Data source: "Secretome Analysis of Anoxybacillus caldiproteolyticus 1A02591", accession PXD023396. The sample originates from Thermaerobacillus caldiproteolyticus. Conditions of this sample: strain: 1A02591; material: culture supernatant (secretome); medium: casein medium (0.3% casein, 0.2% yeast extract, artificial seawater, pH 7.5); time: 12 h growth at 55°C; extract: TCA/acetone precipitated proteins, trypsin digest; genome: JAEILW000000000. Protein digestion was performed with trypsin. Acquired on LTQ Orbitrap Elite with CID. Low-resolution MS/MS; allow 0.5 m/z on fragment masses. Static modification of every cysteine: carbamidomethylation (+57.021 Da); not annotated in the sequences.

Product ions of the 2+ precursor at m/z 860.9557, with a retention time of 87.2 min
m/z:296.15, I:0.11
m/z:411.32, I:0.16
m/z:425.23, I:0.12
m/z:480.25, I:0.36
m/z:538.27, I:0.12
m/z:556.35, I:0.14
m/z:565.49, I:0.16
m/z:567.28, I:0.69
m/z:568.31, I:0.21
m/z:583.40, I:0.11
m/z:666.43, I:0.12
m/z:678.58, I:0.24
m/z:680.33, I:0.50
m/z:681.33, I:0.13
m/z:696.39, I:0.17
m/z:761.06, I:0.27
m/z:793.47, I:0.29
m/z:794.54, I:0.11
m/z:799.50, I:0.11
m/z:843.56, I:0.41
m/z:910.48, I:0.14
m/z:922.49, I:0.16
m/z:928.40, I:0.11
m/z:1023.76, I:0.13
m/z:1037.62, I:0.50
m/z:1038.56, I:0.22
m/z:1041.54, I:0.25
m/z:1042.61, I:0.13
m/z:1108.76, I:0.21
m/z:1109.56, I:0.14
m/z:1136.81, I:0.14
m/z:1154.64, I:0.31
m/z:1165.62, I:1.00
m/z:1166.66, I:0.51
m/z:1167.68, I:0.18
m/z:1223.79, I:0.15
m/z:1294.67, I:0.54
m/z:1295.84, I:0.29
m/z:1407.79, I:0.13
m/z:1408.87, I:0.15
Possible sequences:
1. VTILEGADEILSGFEK: 0.99
Chemical formula: C77H125N17O27
Theoretical neutral mass: 1719.8931 Da
Share of listed intensity explained: 80%
Protein's organism: Thermaerobacillus caldiproteolyticus
Neutral mass: 1719.897 Da
Ions assigned:
m/z:296.15, I:0.11, id:b3-H2O
m/z:411.32, I:0.16, id:unassigned
m/z:425.23, I:0.12, id:unassigned
m/z:480.25, I:0.36, id:y4
m/z:538.27, I:0.12, id:b5-H2O
m/z:556.35, I:0.14, id:b5
m/z:565.49, I:0.16, id:unassigned
m/z:567.28, I:0.69, id:y5
m/z:568.31, I:0.21, id:y5 isotope
m/z:583.40, I:0.11, id:y11 2+
m/z:666.43, I:0.12, id:b7-H2O
m/z:678.58, I:0.24, id:unassigned
m/z:680.33, I:0.50, id:y6
m/z:681.33, I:0.13, id:y6 isotope
m/z:696.39, I:0.17, id:unassigned
m/z:761.06, I:0.27, id:y14 2+
m/z:793.47, I:0.29, id:y7
m/z:794.54, I:0.11, id:y7 isotope
m/z:799.50, I:0.11, id:b8
m/z:843.56, I:0.41, id:unassigned
m/z:910.48, I:0.14, id:b9-H2O
m/z:922.49, I:0.16, id:y8
m/z:928.40, I:0.11, id:b9
m/z:1023.76, I:0.13, id:unassigned
m/z:1037.62, I:0.50, id:y9
m/z:1038.56, I:0.22, id:y9 isotope
m/z:1041.54, I:0.25, id:b10
m/z:1042.61, I:0.13, id:b10 isotope
m/z:1108.76, I:0.21, id:y10
m/z:1109.56, I:0.14, id:y10 isotope
m/z:1136.81, I:0.14, id:unassigned
m/z:1154.64, I:0.31, id:b11
m/z:1165.62, I:1.00, id:y11
m/z:1166.66, I:0.51, id:y11 isotope
m/z:1167.68, I:0.18, id:unassigned
m/z:1223.79, I:0.15, id:unassigned
m/z:1294.67, I:0.54, id:y12
m/z:1295.84, I:0.29, id:y12 isotope
m/z:1407.79, I:0.13, id:y13
m/z:1408.87, I:0.15, id:unassigned